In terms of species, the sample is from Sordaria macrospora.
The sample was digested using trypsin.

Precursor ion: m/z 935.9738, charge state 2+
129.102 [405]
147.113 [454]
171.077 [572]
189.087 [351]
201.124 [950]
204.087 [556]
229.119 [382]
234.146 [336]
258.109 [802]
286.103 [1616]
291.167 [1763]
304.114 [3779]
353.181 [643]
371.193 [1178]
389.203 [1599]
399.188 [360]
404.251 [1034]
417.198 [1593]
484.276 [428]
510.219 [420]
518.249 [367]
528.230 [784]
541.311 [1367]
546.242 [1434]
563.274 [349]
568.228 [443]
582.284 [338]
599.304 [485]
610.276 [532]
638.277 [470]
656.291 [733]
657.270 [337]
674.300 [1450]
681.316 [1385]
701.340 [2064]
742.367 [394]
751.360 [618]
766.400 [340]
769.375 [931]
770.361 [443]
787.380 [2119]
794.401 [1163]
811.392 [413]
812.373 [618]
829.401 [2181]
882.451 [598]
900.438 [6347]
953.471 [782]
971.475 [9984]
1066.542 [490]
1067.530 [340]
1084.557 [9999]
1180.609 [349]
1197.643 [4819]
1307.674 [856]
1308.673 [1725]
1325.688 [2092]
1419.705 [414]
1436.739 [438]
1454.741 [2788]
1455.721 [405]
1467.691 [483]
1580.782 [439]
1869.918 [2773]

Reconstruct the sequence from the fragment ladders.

A precursor at m/z 935.9738 with charge 2+ means a neutral mass of 1869.933 Da.

y-ion series, C-terminus onward, starting at 19.018 (water plus a proton):
y1 147.113: +128.095 = K
y2 234.146: +87.033 = S
y3 291.167: +57.021 = G
y4 404.251: +113.084 = L/I
y5 541.311: +137.060 = H
y6 701.340: +160.029 = C(+57.02)
y7 829.401: +128.061 = Q
y8 900.438: +71.037 = A
y9 971.475: +71.037 = A
y10 1084.557: +113.082 = L/I
y11 1197.643: +113.086 = L/I
y12 1325.688: +128.045 = Q
y13 1454.741: +129.053 = E
Subtract the last y ion from the whole peptide (MH+): 416.20 = a gap (residues unknown)

b series, read from the N-terminus, beginning at a proton (1.007):
b2 189.087: +188.080 = a gap consistent with G + M, or S + T
b3 304.114: +115.027 = D
b4 417.198: +113.084 = L/I
b5 546.242: +129.044 = E
b6 674.300: +128.058 = Q
b7 787.380: +113.080 = L/I
b? 1467.691: +680.311 = a gap (residues unknown)
b? 1580.782: +113.091 = L/I
Last b ion to MH+ minus water: 272.15 = a gap (residues unknown)

These steps get as far as {188.080}DLEQLLAAQC[Carbamidomethyl]HLGSK, leaving the gaps open. L = Leu or Ile.

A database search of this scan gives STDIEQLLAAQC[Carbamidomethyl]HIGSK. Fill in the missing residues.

Gap 188.080 -> ST (188.080)
Its calculated mass is 1869.925 Da, and the precursor gives 1869.933.

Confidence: almost certain, 99%
Peak assignments: 129.102 y1-H2O+ | 147.113 y1+ | 171.077 b2-H2O+ | 189.087 b2+ | 201.124 internal-DI-CO | 229.119 internal-DI | 234.146 y2+ | 258.109 internal-EQ | 286.103 b3-H2O+ | 291.167 y3+ | 304.114 b3+ | 353.181 internal-IEQ-H2O | 371.193 internal-IEQ | 389.203 a4+ | 399.188 b4-H2O+ | 404.251 y4+ | 417.198 b4+ | 484.276 internal-IEQL | 518.249 a5+ | 528.230 b5-H2O+ | 541.311 y5+ | 546.242 b5+ | 656.291 b6-H2O+ | 657.270 b6-NH3+ | 674.300 b6+ | 701.340 y6+ | 769.375 b7-H2O+ | 770.361 b7-NH3+ | 787.380 b7+ | 811.392 y7-H2O+ | 812.373 y7-NH3+ | 829.401 y7+ | 882.451 b8-H2O+ | 900.438 y8+ | 953.471 y9-H2O+ | 971.475 y9+ | 1066.542 y10-H2O+ | 1067.530 y10-NH3+ | 1084.557 y10+ | 1180.609 y11-NH3+ | 1197.643 y11+ | 1308.673 y12-NH3+ | 1325.688 y12+ | 1436.739 y13-H2O+ | 1454.741 y13+ | 1467.691 b13+ | 1580.782 b14+